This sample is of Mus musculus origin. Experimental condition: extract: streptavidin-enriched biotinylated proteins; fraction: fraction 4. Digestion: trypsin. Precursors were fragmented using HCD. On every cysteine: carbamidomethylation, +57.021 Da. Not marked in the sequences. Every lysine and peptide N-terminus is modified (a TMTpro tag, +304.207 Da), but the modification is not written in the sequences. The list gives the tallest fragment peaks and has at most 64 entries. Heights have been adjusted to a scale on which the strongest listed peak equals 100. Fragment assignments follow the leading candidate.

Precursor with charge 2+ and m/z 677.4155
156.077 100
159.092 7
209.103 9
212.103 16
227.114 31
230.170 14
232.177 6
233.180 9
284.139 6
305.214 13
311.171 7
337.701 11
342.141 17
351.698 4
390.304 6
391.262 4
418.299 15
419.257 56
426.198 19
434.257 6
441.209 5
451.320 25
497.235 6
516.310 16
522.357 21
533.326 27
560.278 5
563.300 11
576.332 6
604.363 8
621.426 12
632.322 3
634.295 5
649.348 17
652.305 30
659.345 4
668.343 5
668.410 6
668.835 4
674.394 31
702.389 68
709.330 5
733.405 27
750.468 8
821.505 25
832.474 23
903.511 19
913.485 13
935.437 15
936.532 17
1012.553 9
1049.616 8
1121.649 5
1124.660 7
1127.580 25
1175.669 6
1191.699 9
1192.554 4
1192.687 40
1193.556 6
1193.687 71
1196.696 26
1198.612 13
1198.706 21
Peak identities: 305.214 = whole tag, 390.304 = a1, 418.299 = b1, 451.320 = y1, 522.357 = y2, 533.326 = b2, 604.363 = b3, 621.426 = y3, 668.410 = precursor-18^2+, 733.405 = b4, 750.468 = y4, 821.505 = y5, 832.474 = b5, 903.511 = b6, 936.532 = y6
Best candidate: LDAEVAK
Conf.: firm
Modified residues: only the fixed ones | Formula: C48[13C]14H106N10[15N]4O18 | Matched intensity: 24% | Residues the ladder does not order: none